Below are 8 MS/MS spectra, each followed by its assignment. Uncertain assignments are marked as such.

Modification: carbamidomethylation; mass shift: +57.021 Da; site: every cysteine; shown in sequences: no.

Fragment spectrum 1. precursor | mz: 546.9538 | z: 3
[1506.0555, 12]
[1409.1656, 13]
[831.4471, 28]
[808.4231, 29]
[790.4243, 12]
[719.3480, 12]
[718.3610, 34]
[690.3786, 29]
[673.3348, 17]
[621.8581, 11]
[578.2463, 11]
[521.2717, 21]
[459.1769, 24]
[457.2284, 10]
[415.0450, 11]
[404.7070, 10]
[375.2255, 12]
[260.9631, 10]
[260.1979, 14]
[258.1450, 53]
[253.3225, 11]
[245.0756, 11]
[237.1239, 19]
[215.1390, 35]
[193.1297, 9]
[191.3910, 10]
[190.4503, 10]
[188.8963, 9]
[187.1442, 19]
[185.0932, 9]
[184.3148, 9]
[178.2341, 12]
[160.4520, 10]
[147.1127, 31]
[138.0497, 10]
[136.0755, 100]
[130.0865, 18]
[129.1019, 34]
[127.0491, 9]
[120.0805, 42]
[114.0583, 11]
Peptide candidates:
#1 TYTTELVLDEVDIK	0.90
Cleavages seen: 5 of 13 | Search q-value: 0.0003 | Observed mass: 1637.840 Da
Fragment matches:
mz,ion
129.1019,y1-H2O
130.0865,y1-NH3
136.0755,Imm-Y
147.1127,y1
237.1239,a2
260.1979,y2
375.2255,y3
457.2284,internal VLDE
459.1769,internal DEVD
578.2463,b5-H2O
718.3610,y6
808.4231,b7
831.4471,y7

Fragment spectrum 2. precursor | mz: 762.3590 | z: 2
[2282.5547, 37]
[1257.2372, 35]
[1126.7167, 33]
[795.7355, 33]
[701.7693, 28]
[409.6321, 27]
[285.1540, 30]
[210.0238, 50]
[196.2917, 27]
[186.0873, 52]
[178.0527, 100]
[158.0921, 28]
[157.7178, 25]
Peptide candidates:
#1 NAVDTISNWFNDK	0.60
#2 something unlisted	0.40
Observed mass: 1522.703 Da
Fragment matches:
mz,ion
158.0921,a2
186.0873,b2
285.1540,b3

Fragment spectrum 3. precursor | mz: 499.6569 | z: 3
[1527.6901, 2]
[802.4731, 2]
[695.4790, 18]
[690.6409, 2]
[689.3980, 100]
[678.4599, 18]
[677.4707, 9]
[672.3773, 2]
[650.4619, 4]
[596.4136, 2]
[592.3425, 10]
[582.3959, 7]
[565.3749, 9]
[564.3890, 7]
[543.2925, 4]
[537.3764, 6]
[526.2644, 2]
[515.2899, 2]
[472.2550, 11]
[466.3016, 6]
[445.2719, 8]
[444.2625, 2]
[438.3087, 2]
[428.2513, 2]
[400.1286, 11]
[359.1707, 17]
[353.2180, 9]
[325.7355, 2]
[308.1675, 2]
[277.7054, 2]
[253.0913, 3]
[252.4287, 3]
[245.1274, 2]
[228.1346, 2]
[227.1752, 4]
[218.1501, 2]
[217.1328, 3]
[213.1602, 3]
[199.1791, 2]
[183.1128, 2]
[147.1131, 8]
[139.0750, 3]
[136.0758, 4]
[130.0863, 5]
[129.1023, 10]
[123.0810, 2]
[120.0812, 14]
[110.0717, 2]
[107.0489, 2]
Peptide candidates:
#1 QKLVLLLPFNLAK	0.98
Cleavages seen: 7 of 12 | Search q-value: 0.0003 | Observed mass: 1495.949 Da
Fragment matches:
mz,ion
120.0812,Imm-F
129.1023,y1-H2O
130.0863,y1-NH3
147.1131,y1
199.1791,internal LL-CO
213.1602,internal LV
217.1328,internal PF-CO
218.1501,y2
227.1752,internal LL
228.1346,internal NL
245.1274,internal PF
353.2180,b3-NH3
359.1707,internal PFN
428.2513,y4-NH3
445.2719,y4
472.2550,internal LPFN
543.2925,internal PFNLA
564.3890,b5-H2O
565.3749,b5-NH3
582.3959,b5
592.3425,y5
672.3773,y6-NH3
677.4707,b6-H2O
678.4599,b6-NH3
689.3980,y6
695.4790,b6
802.4731,y7

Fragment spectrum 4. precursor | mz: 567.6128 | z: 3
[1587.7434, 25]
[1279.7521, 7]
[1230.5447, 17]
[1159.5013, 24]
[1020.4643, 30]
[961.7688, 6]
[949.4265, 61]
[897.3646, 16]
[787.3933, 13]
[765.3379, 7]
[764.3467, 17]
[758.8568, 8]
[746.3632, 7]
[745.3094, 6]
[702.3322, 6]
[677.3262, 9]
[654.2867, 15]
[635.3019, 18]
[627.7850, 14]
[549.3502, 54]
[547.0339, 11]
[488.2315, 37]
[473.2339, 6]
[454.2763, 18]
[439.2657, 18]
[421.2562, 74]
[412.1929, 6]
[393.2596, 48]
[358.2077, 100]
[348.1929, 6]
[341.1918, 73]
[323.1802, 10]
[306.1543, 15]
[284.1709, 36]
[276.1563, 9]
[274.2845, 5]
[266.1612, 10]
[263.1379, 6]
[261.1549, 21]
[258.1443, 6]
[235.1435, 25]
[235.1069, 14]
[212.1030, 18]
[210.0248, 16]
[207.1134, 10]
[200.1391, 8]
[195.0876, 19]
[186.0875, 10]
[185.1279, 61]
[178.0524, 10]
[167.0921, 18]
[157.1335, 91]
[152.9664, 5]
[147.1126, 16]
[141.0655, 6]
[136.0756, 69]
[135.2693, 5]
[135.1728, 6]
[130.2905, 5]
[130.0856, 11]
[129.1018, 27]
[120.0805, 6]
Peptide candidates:
#1 IAYVDQSHSNIDPNK	0.99
Cleavages seen: 9 of 14 | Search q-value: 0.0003 | Observed mass: 1699.817 Da
Fragment matches:
mz,ion
129.1018,y1-H2O
130.0856,y1-NH3
136.0756,Imm-Y
147.1126,y1
157.1335,a2
185.1279,b2
261.1549,y2
348.1929,b3
358.2077,y3
473.2339,y4
627.7850,y11++
677.3262,y12++
758.8568,y13++
787.3933,y7
1587.7434,y14

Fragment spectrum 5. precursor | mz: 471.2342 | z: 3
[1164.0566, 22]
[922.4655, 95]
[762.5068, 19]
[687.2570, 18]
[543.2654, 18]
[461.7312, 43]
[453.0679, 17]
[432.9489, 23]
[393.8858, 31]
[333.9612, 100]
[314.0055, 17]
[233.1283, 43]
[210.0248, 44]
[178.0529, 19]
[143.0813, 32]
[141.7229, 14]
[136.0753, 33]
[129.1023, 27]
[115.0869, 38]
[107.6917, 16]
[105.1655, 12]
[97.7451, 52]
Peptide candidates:
#1 AASPYPYERETK	0.90
Cleavages seen: 3 of 11 | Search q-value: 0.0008 | Observed mass: 1410.681 Da
Fragment matches:
mz,ion
115.0869,a2
129.1023,y1-H2O
136.0753,Imm-Y
143.0813,b2
461.7312,y7++
543.2654,y8++
922.4655,y7

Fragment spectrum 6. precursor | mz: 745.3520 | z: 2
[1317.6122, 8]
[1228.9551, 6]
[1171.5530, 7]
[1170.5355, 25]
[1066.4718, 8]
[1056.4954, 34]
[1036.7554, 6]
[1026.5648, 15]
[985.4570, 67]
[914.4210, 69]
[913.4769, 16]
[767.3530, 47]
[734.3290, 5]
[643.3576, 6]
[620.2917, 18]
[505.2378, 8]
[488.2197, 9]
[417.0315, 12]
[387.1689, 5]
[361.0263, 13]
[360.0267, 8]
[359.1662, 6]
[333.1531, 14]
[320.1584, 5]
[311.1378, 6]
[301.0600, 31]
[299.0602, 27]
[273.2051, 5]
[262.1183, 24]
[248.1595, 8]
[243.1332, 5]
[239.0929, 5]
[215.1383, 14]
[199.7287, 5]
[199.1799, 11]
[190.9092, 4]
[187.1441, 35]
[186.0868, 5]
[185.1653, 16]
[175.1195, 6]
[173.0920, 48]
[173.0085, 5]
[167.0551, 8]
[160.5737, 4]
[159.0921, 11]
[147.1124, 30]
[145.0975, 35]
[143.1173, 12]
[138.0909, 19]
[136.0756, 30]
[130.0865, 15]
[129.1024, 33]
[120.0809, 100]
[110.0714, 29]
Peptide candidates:
#1 TAFNAAFFNEETK	0.99
Cleavages seen: 9 of 12 | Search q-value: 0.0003 | Observed mass: 1488.689 Da
Fragment matches:
mz,ion
120.0809,Imm-F
129.1024,y1-H2O
130.0865,y1-NH3
145.0975,a2
147.1124,y1
173.0920,b2
186.0868,internal NA
248.1595,y2
262.1183,internal FN
320.1584,b3
333.1531,internal AFN
505.2378,b5
620.2917,y5
767.3530,y6
914.4210,y7
985.4570,y8
1056.4954,y9
1170.5355,y10
1317.6122,y11

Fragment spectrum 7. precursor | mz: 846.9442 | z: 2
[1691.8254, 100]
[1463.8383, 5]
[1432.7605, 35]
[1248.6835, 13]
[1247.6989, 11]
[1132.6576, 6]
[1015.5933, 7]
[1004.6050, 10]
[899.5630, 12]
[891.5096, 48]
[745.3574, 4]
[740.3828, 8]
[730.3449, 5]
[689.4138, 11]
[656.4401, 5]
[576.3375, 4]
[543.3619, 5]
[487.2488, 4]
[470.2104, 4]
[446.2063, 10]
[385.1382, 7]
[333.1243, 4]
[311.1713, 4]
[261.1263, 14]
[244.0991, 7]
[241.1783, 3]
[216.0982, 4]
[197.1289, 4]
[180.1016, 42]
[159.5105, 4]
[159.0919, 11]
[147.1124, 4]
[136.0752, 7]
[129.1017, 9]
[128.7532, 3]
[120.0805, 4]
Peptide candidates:
#1 IM[Oxidation]NADQITTLTNTLK	0.99
Cleavages seen: 8 of 14 | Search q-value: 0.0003 | Observed mass: 1691.874 Da
Fragment matches:
mz,ion
129.1017,y1-H2O
147.1124,y1
197.1289,b2-CH4SO
261.1263,b2
311.1713,b3-CH4SO
333.1243,internal M[Oxidation]NA
446.2063,b4
576.3375,y5
689.4138,y6
891.5096,y8
1004.6050,y9
1132.6576,y10
1247.6989,y11
1432.7605,y13

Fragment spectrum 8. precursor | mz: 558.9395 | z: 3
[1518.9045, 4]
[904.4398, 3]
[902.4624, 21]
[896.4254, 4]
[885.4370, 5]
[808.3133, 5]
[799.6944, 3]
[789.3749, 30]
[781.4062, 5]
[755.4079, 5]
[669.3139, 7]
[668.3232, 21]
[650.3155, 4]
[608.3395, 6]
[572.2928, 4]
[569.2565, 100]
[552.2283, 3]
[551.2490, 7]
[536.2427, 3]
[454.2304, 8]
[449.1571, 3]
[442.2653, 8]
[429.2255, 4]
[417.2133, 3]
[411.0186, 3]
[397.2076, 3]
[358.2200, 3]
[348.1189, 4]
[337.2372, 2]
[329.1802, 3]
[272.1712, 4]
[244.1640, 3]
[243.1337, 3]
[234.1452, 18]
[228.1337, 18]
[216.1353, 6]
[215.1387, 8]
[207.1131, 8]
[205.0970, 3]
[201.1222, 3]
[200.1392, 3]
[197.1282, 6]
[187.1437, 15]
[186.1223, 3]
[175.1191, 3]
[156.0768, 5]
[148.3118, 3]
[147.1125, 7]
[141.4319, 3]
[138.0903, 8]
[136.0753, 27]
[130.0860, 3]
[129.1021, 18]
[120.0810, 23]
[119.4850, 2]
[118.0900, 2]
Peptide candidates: not identified
Observed mass: 1673.797 Da

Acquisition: Sampled organism(s): Flavobacterium johnsoniae. Enzyme used for proteolysis: trypsin. The experiment used Q Exactive Plus as its mass spectrometer. Note that fragments of known charge are reported as if singly charged.